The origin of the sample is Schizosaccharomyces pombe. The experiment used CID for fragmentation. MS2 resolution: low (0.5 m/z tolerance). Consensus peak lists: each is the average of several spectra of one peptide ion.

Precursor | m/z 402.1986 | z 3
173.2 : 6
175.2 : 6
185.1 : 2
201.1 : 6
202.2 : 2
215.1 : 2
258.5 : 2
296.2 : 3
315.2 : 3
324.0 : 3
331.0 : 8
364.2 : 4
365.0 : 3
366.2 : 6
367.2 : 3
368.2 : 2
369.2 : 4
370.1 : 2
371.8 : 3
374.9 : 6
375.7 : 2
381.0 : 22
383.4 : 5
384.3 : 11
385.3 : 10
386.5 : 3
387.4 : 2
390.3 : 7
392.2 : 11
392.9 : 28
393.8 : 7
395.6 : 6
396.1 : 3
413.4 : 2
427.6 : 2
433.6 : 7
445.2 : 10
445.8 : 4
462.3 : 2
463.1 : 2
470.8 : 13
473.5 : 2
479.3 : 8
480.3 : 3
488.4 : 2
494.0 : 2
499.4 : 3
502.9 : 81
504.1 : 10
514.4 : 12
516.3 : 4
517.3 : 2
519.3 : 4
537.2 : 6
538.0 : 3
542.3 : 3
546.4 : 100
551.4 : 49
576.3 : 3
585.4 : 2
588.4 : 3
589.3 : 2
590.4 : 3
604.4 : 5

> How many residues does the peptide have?
Residues: 10.

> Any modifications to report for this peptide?
Yes. Present: oxidation on M4 and oxidation on M7.

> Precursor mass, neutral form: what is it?
1203.574 Da, i.e. (m/z − 1.00728) × 3.

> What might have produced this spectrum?
LSDM(+15.99)LLM(+15.99)HGR
Confidence in the match: confident

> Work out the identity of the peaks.
175.2	y1
369.2	y3
502.9	y8++
546.4	y9++
201.1	b2
463.1	b4
576.3	b5
445.2	y7++ or b4-H2O

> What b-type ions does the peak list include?
b2, b4 and b5.